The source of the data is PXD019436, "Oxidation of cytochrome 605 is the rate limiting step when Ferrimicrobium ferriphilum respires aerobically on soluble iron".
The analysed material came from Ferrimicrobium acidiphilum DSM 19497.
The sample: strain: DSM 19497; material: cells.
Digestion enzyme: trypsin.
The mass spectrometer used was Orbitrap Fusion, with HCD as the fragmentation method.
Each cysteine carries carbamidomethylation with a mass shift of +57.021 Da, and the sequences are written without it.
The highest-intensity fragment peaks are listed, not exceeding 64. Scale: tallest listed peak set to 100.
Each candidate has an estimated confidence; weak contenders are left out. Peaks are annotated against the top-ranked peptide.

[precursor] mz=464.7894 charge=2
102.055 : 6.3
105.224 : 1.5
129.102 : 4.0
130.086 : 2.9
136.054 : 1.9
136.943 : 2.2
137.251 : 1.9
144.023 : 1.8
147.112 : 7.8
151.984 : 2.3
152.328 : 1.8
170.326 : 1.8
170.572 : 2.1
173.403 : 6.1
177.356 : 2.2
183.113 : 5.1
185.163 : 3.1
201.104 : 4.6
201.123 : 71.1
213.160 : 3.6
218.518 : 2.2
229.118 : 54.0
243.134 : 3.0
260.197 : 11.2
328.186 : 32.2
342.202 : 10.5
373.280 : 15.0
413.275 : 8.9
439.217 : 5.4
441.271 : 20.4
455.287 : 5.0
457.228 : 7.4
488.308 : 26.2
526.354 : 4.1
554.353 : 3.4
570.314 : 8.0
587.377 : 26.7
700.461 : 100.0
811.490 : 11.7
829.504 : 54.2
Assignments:
700.461 → y6
201.123 → a2
829.504 → y7
229.118 → b2
328.186 → int LVD
587.377 → y5
488.308 → y4
441.271 → b4
373.280 → y3
811.490 → y7-H2O
260.197 → y2
342.202 → b3
413.275 → a4
147.112 → y1
457.228 → int Q(deam)LVD
129.102 → y1-H2O
213.160 → int LV
185.163 → int LV-CO
243.134 → int Q(deam)L
130.086 → y1-NH3
Peptide: VQ(deam)LVDLLK 99%
Chemical formula: C43H77N9O13 | Calculated mass: 927.5641 Da | Cleavages seen: 7 of 7 | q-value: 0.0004 | Protein match: Ribonuclease PH (rph, A0A0D8FXU6) | Residues: 214-221 | Taxon: Ferrimicrobium acidiphilum | Precursor neutral mass: 927.564 Da | Order taken from the database: none